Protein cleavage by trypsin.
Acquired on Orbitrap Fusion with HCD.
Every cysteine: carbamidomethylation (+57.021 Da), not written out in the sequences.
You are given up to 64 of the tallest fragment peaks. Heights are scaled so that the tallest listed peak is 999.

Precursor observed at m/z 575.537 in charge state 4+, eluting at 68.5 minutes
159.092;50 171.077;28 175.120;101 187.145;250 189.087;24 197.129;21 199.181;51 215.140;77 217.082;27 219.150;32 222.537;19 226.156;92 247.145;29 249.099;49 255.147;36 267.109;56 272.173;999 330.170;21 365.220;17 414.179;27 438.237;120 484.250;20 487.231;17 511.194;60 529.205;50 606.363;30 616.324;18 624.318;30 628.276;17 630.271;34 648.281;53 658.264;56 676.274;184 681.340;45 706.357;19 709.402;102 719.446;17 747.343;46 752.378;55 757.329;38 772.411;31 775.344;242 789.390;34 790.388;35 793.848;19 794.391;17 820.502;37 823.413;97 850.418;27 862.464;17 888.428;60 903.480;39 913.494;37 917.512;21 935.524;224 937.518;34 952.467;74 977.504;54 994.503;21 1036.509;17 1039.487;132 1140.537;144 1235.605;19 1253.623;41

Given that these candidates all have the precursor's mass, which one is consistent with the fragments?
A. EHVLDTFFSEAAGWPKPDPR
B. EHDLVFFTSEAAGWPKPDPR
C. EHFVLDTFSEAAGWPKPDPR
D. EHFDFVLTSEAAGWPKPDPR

EHFDFVLTSEAAGWPKPDPR, candidate D. b and y ions matched: 5 for A, 7 for B, 6 for C and 11 for D.

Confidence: 99%
Fragment ions: 272.173 = y2, 775.344 = b6, 676.274 = b5, 438.237 = internal PKPD, 709.402 = y6, 175.120 = y1, 226.156 = internal PK, 888.428 = b7, 511.194 = b4-H2O, 658.264 = b5-H2O, 267.109 = b2, 648.281 = a5, 159.092 = imm. W, 529.205 = b4, 249.099 = b2-H2O, 747.343 = a6, 757.329 = b6-H2O, 255.147 = y2-NH3, 219.150 = internal FV-CO, 247.145 = internal FV, 171.077 = internal TS-H2O, 414.179 = b3, 217.082 = internal SE, 189.087 = internal TS, 484.250 = y4, 706.357 = y13²⁺
Another precursor seems to contribute: TLDTIQLAFK/2 at m/z 575.33, with 215.140 = b2, 330.170 = b3, 365.220 = y3, 606.363 = y5, 719.446 = y6, 820.502 = y7, 935.524 = y8